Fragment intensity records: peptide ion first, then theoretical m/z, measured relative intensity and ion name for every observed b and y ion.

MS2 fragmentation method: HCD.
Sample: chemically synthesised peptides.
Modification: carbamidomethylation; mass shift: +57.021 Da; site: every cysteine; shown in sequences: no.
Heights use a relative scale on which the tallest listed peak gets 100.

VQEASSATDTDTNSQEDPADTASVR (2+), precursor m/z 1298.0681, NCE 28
175.119 22 y1, 228.134 18 b2, 274.187 8 y2
357.177 15 b3, 361.219 21 y3, 428.214 13 b4
432.257 13 y4, 515.246 8 b5, 533.304 31 y5
602.278 5 b6, 638.294 3 y12^2+, 648.331 17 y6
673.315 9 b7, 719.368 5 y7, 774.363 7 b8
816.421 100 y8, 889.390 10 b9, 931.448 33 y9
990.437 6 b10, 1060.491 20 y10, 1084.465 4 y21^2+
1105.464 7 b11, 1119.983 2 y22^2+, 1184.505 4 y23^2+
1188.549 11 y11, 1206.512 4 b12, 1275.581 17 y12
1320.555 4 b13, 1389.624 13 y13, 1407.587 3 b14
1490.672 11 y14, 1535.646 3 b15, 1605.699 11 y15
1664.688 4 b16, 1706.746 9 y16, 1779.715 5 b17
1821.773 7 y17, 1922.821 9 y18, 1993.858 2 y19

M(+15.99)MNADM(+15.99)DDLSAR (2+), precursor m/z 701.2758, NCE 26
175.119 10 y1, 246.156 14 y2, 279.083 69 b2
333.188 35 y3, 393.126 32 b3, 446.272 21 y4
464.163 28 b4, 469.698 2 y8^2+, 505.216 2 y9^2+
561.299 18 y5, 562.238 14 y10^2+, 579.190 13 b5
627.758 10 y11^2+, 676.326 25 y6, 823.361 31 y7
938.388 69 y8, 956.279 3 b8, 1009.425 64 y9
1069.364 2 b9, 1123.468 100 y10, 1254.509 9 y11

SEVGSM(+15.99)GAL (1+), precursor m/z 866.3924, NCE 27
203.139 1 y2, 217.082 11 b2, 260.160 3 y3
316.150 9 b3, 407.196 52 y4, 460.204 12 b5
494.228 33 y5, 551.249 59 y6, 607.239 25 b6
650.318 100 y7, 664.261 22 b7, 735.298 58 b8
779.360 2 y8

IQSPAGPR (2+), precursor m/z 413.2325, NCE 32
175.119 2 y1, 242.150 23 b2, 249.145 12 y5^2+
272.172 2 y2, 292.661 1 y6^2+, 329.193 10 y3
356.690 1 y7^2+, 400.230 7 y4, 497.283 42 y5
584.315 100 y6, 712.374 19 y7

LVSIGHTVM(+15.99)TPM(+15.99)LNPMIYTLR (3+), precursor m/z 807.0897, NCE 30
175.119 6 y1, 213.160 7 b2, 288.203 3 y2
300.192 1 b3, 389.251 2 y3, 447.249 7 y7^2+
477.758 1 b9^2+, 528.281 1 b10^2+, 552.314 8 y4
607.356 1 b6, 650.325 3 b12^2+, 665.398 9 y5
682.857 4 y11^2+, 708.404 4 b7, 733.381 1 y12^2+
796.439 5 y6, 807.472 100 b8, 893.491 52 y7
954.508 6 b9, 1007.534 13 y8, 1055.555 9 b10
1120.618 8 y9

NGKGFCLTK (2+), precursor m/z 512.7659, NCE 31
147.113 19 y1, 172.072 5 b2, 248.160 21 y2
300.167 2 b3, 332.647 4 b6^2+, 357.188 3 b4
361.245 6 y3, 427.234 22 y7^2+, 439.713 2 b8^2+
455.744 38 y8^2+, 504.257 57 b5, 521.275 11 y4
664.287 7 b6, 668.344 11 y5, 725.365 100 y6
777.371 8 b7, 853.460 10 y7, 878.419 5 b8
910.482 8 y8

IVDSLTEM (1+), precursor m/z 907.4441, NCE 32
150.058 17 y1, 213.160 100 b2, 328.187 68 b3
380.149 21 y3, 415.219 90 b4, 493.233 23 y4
629.350 49 b6